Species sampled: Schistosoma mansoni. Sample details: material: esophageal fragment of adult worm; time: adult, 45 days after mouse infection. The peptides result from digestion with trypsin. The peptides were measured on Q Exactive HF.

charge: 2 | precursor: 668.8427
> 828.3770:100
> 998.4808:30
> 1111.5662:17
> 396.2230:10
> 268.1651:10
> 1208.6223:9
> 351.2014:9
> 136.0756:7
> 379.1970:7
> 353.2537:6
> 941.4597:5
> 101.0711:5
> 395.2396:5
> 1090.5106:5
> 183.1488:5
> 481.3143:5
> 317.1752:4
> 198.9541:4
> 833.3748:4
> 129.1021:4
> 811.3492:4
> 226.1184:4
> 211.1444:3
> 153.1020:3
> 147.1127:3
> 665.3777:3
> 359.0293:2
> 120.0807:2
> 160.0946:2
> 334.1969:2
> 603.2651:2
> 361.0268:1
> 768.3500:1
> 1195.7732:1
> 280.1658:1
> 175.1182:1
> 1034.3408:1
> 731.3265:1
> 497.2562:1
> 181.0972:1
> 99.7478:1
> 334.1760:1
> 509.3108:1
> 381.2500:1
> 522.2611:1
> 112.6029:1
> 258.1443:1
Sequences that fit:
- [+57.0215]-APIGIPQNC[+57.0215]GPR (confidence 0.85)
Chemical formula: C56H93N19O17S
Monoisotopic mass: 1335.6718 Da
Mass error: -0.7 ppm
Explained intensity: 71%
Bond coverage: 8 of 11
Protein match: Uncharacterized protein (G4VQN7)
Position in protein: 37-48
Species: Schistosoma mansoni
Neutral mass: 1335.671 Da
Fragment annotation: 175.1182 is y1, 603.2651 is y5, 731.3265 is y6, 828.3770 is y7, 941.4597 is y8, 998.4808 is y9, 1111.5662 is y10, 1208.6223 is y11, 226.1184 is b2, 396.2230 is b4, 509.3108 is b5, 811.3492 is y7-NH3, 101.0711 is a1, 481.3143 is a5, 183.1488 is internal PI-CO, 211.1444 is internal PI, 268.1651 is internal PIG, 381.2500 is internal PIGI